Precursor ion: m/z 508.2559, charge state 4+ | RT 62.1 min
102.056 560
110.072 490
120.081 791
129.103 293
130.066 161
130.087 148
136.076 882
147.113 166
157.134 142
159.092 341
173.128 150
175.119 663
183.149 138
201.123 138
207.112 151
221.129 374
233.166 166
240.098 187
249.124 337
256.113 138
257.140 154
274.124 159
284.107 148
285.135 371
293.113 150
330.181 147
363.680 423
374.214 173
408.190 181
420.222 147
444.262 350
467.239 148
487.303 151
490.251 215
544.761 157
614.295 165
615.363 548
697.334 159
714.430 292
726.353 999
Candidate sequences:
#1 HFTVETEVTFLPTHTDR, probability 0.90
Modified residues: none
Molecular formula: C91H136N24O29
Mass error: +2.0 ppm
Share of listed intensity explained: 44%
Neutral mass: 2028.994 Da
Fragment assignments:
  102.06 imm. E
  110.07 imm. H
  120.08 imm. F
  175.12 y1
  257.14 a2
  285.14 b2
  363.68 y6++
  420.22 y7++
  467.24 b4-H2O
  614.30 b5
  697.33 b6-H2O
  726.35 y6

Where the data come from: The protease here was trypsin. MS/MS on Q Exactive HF, fragmentation by HCD.